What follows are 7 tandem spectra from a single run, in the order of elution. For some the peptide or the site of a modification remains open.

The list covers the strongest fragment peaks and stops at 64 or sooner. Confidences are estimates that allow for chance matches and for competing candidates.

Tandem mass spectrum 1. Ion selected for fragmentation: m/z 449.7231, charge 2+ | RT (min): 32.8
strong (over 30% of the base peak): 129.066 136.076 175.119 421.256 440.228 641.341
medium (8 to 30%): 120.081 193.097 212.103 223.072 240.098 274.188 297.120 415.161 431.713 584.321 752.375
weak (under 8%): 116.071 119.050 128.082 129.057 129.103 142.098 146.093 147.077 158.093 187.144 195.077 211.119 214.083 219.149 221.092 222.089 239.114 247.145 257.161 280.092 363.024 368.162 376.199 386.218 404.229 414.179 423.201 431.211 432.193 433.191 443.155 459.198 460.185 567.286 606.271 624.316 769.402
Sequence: Q(deam)QGYFVR (70%); QQGYFVR as its M+1 isotope (30%)
Neutral mass: 897.432 Da
Annotation (first sequence): 175.119 = y1; 274.188 = y2; 421.256 = y3; 584.321 = y4; 641.341 = y5; 769.402 = y6; 158.093 = y1-17; 257.161 = y2-17; 404.229 = y3-17; 624.316 = y5-17; 752.375 = y6-17; 240.098 = b2-18; 297.120 = b3-18; 460.185 = b4-18; 193.097 = internal-GY-28; 219.149 = internal-FV-28; 221.092 = internal-GY; 247.145 = internal-FV; 368.162 = internal-GYF; 120.081 = imm. F; 136.076 = imm. Y

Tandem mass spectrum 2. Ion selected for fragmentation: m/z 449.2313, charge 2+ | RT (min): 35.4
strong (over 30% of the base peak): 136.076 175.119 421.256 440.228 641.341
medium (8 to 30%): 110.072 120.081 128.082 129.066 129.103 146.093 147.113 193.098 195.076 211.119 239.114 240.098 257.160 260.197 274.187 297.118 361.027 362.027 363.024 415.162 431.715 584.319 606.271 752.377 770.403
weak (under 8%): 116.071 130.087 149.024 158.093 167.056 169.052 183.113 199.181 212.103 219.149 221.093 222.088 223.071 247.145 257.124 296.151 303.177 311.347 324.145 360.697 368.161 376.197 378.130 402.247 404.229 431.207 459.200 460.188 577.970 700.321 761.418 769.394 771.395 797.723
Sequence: QQGYFVR (99%)
Monoisotopic mass: 896.4505 Da | Neutral mass: 896.448 Da
Annotation: 175.119 = y1; 274.187 = y2; 421.256 = y3; 584.319 = y4; 641.341 = y5; 769.394 = y6; 257.124 = b2; 158.093 = y1-17; 257.160 = y2-17; 404.229 = y3-17; 752.377 = y6-17; 239.114 = b2-18; 240.098 = b2-17; 297.118 = b3-17; 459.200 = b4-18; 606.271 = b5-18; 440.228 = prec-18^2; 193.098 = internal-GY-28; 219.149 = internal-FV-28; 221.093 = internal-GY; 247.145 = internal-FV; 368.161 = internal-GYF; 120.081 = imm. F; 136.076 = imm. Y

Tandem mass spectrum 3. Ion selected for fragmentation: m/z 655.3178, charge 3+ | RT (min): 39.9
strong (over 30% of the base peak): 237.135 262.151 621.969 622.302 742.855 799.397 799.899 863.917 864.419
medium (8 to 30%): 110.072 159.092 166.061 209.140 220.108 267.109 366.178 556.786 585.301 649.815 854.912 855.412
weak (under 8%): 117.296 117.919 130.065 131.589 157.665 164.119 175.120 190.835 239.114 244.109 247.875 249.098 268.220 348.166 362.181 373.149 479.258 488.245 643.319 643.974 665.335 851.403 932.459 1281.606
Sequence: VHELWGEWGQRPPESR as its M+1 isotope (90%)
Monoisotopic mass: 1961.9496 Da | Neutral mass: 1962.932 Da (M+1 peak)
Annotation: 175.120 = y1; 262.151 = y2; 488.245 = y4; 585.301 = y5; 556.786 = y9^2; 649.815 = y11^2; 742.855 = y12^2; 799.397 = y13^2; 863.917 = y14^2; 621.969 = y15^3; 237.135 = b2; 366.178 = b3; 479.258 = b4; 665.335 = b5; 851.403 = b7; 1281.606 = y11-17; 854.912 = y14-18^2; 855.412 = y14-17^2; 348.166 = b3-18; 209.140 = a2; 239.114 = internal-HE-28; 244.109 = internal-WG; 249.098 = internal-HE-18; 267.109 = internal-HE; 373.149 = internal-WGE; 110.072 = imm. H; 159.092 = imm. W; 622.302 = y15^3 iso1; 799.899 = y13^2 iso1; 864.419 = y14^2 iso1

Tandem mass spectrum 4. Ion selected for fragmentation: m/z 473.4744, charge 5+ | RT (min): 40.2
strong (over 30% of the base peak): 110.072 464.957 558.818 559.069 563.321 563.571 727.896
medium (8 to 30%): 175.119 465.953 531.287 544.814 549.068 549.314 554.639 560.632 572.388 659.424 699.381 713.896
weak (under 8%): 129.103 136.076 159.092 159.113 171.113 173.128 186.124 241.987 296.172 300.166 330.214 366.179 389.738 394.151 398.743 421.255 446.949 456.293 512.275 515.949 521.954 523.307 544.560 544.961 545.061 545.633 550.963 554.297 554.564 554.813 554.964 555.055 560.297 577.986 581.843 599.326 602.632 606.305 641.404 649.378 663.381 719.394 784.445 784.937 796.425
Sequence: LGSLSARIRHLAYEHSVGKLR (90%)
Monoisotopic mass: 2362.3346 Da | Neutral mass: 2362.336 Da
Annotation: 175.119 = y1; 572.388 = y5; 659.424 = y6; 330.214 = y6^2; 398.743 = y7^2; 171.113 = b2; 784.445 = b14^2; 456.293 = y4-17; 641.404 = y6-18; 389.738 = y7-18^2; 110.072 = imm. H; 136.076 = imm. Y

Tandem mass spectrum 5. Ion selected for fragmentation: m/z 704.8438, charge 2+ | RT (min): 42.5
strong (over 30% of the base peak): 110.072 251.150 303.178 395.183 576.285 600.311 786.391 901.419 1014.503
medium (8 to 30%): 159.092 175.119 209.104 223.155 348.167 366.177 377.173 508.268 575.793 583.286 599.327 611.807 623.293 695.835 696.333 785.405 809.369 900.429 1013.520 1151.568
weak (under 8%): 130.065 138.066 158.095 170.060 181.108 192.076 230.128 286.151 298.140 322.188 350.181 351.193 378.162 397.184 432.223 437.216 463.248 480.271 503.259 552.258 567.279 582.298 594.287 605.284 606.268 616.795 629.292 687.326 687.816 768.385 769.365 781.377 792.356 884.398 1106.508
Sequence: WAHLDWPAQ(deam)QR (99%)
Monoisotopic mass: 1407.6684 Da | Neutral mass: 1407.673 Da
Annotation: 175.119 = y1; 303.178 = y2; 432.223 = y3; 503.259 = y4; 600.311 = y5; 786.391 = y6; 901.419 = y7; 1014.503 = y8; 1151.568 = y9; 576.285 = y9^2; 611.807 = y10^2; 395.183 = b3; 508.268 = b4; 623.293 = b5; 809.369 = b6; 1106.508 = b9; 158.095 = y1-17; 286.151 = y2-17; 583.286 = y5-17; 769.365 = y6-17; 884.398 = y7-17; 567.279 = y9-18^2; 377.173 = b3-18; 605.284 = b5-18; 230.128 = a2; 480.271 = a4; 781.377 = a6; 695.835 = prec-18^2; 696.333 = prec-17^2; 181.108 = internal-AH-28; 209.104 = internal-AH; 223.155 = internal-HL-28; 251.150 = internal-HL; 298.140 = internal-PAQ(deam); 322.188 = internal-AHL; 366.177 = internal-HLD; 437.216 = internal-AHLD; 552.258 = internal-HLDW; 110.072 = imm. H; 159.092 = imm. W

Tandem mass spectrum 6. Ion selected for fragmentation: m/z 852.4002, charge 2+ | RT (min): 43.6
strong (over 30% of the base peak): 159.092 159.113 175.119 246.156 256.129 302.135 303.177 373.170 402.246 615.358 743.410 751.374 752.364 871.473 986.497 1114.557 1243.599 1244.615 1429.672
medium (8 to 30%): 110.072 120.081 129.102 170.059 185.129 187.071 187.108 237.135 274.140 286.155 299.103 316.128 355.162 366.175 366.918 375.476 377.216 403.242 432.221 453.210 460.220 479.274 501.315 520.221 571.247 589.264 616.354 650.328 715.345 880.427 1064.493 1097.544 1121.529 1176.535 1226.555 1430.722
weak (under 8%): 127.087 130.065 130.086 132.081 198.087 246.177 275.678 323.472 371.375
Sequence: SSVWEQDQQNVVQR as its M+1 isotope (90%)
Monoisotopic mass: 1701.8071 Da | Neutral mass: 1702.786 Da (M+1 peak)
Annotation: 175.119 = y1; 303.177 = y2; 402.246 = y3; 501.315 = y4; 615.358 = y5; 743.410 = y6; 871.473 = y7; 986.497 = y8; 1114.557 = y9; 1243.599 = y10; 1429.672 = y11; 715.345 = y11^2; 274.140 = b3; 460.220 = b4; 589.264 = b5; 286.155 = y2-17; 1097.544 = y9-17; 256.129 = b3-18; 571.247 = b5-18; 432.221 = a4; 159.113 = internal-SV-28; 187.108 = internal-SV; 316.128 = internal-WE; 159.092 = imm. W

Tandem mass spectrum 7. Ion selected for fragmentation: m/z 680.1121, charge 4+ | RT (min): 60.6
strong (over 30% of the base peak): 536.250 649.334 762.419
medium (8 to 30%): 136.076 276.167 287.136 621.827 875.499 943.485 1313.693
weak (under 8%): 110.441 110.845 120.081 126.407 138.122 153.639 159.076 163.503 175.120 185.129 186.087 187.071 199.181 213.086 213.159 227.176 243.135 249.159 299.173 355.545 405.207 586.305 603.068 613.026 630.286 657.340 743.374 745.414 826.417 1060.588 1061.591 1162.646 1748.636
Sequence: LYDTHITVLDAALETGQLIIMETR as its M+1 isotope (90%)
Monoisotopic mass: 2715.4153 Da | Neutral mass: 2716.419 Da (M+1 peak)
Annotation: 175.120 = y1; 276.167 = y2; 405.207 = y3; 536.250 = y4; 649.334 = y5; 762.419 = y6; 875.499 = y7; 1060.588 = y9; 630.286 = b5; 743.374 = b6; 943.485 = b8; 586.305 = b10^2; 621.827 = b11^2; 1313.693 = b12; 657.340 = b12^2; 826.417 = b7-18; 249.159 = a2; 159.076 = internal-TG; 185.129 = internal-AL; 186.087 = internal-GQ; 187.071 = internal-DA; 199.181 = internal-LI-28; 213.159 = internal-VL; 227.176 = internal-LI; 243.135 = internal-LE; 287.136 = internal-TGQ; 299.173 = internal-GQL; 136.076 = imm. Y; 1061.591 = y9 iso1

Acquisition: Source organism: Homo sapiens. Protease for the digest: trypsin. Fragmentation was carried out by HCD.